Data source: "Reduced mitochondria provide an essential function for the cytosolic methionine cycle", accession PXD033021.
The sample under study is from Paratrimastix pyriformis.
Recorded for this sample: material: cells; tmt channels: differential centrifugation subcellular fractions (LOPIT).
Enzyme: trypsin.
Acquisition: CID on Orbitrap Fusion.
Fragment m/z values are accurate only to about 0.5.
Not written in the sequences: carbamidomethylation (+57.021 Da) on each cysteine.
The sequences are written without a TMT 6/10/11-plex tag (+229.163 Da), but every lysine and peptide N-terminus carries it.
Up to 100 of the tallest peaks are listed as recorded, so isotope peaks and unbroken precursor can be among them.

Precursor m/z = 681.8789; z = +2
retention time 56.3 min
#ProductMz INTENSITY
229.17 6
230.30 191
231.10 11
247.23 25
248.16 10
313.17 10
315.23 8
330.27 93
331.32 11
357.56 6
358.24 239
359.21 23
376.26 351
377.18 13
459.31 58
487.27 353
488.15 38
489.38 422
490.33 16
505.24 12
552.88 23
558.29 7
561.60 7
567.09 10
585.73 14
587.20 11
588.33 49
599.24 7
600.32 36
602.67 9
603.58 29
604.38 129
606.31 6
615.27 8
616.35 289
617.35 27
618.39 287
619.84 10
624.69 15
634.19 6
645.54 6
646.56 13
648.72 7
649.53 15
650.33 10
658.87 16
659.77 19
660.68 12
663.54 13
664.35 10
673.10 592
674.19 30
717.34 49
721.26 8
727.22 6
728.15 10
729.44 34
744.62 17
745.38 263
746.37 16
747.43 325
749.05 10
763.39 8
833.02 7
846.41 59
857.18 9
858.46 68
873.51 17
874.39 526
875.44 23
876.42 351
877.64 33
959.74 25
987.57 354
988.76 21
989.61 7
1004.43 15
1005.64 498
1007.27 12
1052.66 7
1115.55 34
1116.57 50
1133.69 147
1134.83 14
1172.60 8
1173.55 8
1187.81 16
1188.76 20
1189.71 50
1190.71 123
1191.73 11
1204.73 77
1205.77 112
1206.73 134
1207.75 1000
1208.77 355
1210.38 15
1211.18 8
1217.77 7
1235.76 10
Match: QEEEEIK (near certain, 99%)
Monoisotopic mass: 1361.7444 Da
Error: -0.8 ppm
Explained intensity: 63%
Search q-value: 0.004
Order not fixed by the main ion series: none
Ions assigned: 376.26 -> y1, 489.38 -> y2, 618.39 -> y3, 747.43 -> y4, 876.42 -> y5, 1005.64 -> y6, 358.24 -> b1, 487.27 -> b2, 616.35 -> b3, 745.38 -> b4, 874.39 -> b5, 987.57 -> b6, 600.32 -> y3-H2O, 729.44 -> y4-H2O, 858.46 -> y5-H2O, 330.27 -> a1, 459.31 -> a2, 588.33 -> a3, 717.34 -> a4, 846.41 -> a5, 673.10 -> prec-H2O++, 377.18 -> y1 iso1, 488.15 -> b2 iso1, 490.33 -> y2 iso1, 617.35 -> b3 iso1, 746.37 -> b4 iso1, 875.44 -> b5 iso1, 988.76 -> b6 iso1